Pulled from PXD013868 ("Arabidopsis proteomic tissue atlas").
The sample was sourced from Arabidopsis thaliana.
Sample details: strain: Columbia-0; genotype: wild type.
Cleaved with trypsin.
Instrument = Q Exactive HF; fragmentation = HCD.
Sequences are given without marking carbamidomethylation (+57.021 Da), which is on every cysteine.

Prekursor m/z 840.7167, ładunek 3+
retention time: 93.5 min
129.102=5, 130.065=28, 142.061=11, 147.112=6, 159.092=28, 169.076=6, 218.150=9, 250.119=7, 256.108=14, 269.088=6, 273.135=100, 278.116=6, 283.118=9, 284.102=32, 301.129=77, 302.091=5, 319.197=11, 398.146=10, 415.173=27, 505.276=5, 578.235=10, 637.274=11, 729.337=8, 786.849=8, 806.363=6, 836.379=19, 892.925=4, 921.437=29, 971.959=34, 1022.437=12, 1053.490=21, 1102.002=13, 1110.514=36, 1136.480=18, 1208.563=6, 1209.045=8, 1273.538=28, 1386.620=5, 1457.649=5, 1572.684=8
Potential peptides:
1. NWNYTGLVDAIHNGEGNCWTAK: 0.99
Modified residues: only the fixed ones
Matched intensity: 87%
Bonds covered: 16 of 21
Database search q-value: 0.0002
Observed mass: 2519.128 Da
Residues the ladder does not order: N1-W2, L7-V8, G14-E15, G16-C18
Peak annotations: y_1-H2O 129.10 | y_1 147.11 | W immonium 159.09 | y_2 218.15 | internal NY-CO 250.12 | a_2 273.14 | internal NY 278.12 | b_2-H2O 283.12 | b_2-NH3 284.10 | b_2 301.13 | y_3 319.20 | b_3-NH3 398.15 | b_3 415.17 | y_4 505.28 | b_4 578.24 | y_11^2+ 637.27 | y_13^2+ 729.34 | y_14^2+ 786.85 | y_7 836.38 | y_16^2+ 892.93 | y_17^2+ 921.44 | y_18^2+ 971.96 | y_9 1022.44 | y_19^2+ 1053.49 | y_20-NH3^2+ 1102.00 | y_20^2+ 1110.51 | y_10 1136.48 | y_11 1273.54 | y_12 1386.62 | y_13 1457.65 | y_14 1572.68